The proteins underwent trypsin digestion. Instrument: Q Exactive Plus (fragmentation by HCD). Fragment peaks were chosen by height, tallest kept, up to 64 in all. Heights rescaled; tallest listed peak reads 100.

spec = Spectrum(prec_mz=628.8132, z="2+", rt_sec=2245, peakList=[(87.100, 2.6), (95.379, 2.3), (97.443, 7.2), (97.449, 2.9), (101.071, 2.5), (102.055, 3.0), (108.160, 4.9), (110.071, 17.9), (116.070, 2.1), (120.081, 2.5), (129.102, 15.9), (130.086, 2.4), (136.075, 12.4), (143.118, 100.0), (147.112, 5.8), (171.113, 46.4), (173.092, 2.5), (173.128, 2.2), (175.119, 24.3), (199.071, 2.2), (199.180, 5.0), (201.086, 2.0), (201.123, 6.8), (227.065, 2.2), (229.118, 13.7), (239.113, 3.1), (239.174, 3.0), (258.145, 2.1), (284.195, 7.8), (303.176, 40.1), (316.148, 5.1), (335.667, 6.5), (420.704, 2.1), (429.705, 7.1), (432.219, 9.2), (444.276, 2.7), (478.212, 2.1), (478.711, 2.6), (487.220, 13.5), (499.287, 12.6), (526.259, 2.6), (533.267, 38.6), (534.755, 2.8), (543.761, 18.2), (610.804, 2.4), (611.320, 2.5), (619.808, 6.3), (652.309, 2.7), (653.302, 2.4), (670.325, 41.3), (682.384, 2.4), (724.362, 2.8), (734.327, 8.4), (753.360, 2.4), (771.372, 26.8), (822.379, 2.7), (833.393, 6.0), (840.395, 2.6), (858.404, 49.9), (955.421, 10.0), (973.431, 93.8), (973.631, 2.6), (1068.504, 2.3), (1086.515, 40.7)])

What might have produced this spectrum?
GIIDSTHTEQR
Reliability: very high, 99%

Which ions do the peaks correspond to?
143.12 [a2] | 973.43 [y8] | 858.40 [y7] | 171.11 [b2] | 670.33 [y5] | 1086.52 [y9] | 303.18 [y2] | 533.27 [y4] | 771.37 [y6] | 175.12 [y1] | 543.76 [y9^2] | 110.07 [immonium H] | 229.12 [int. ID] | 487.22 [y8^2] | 955.42 [y8-H2O] | 432.22 [y3] | 284.20 [b3] | 429.71 [y7^2] | 201.12 [int. ID-CO] | 335.67 [y5^2] | 619.81 [precursor-H2O^2] | 316.15 [int. IDS] | 239.11 [int. TH] | 102.06 [immonium E] | 724.36 [b7] | 534.76 [y9-H2O^2] | 652.31 [y5-H2O] | 840.40 [y7-H2O] | 478.71 [y8-H2O^2 13C] | 101.07 [immonium Q] | 753.36 [y6-H2O] | 653.30 [y5-NH3] | 1068.50 [y9-H2O] | 478.21 [y8-H2O^2] | 420.70 [y7-H2O^2]

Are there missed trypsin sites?
Count: 0.

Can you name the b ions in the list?
b2, b3 and b7.

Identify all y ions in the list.
y1, y2, y3, y4, y5, y6, y7, y8 and y9.

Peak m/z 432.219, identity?
m/z 432.219 is y3: the last 3 residues (EQR), charge 1+.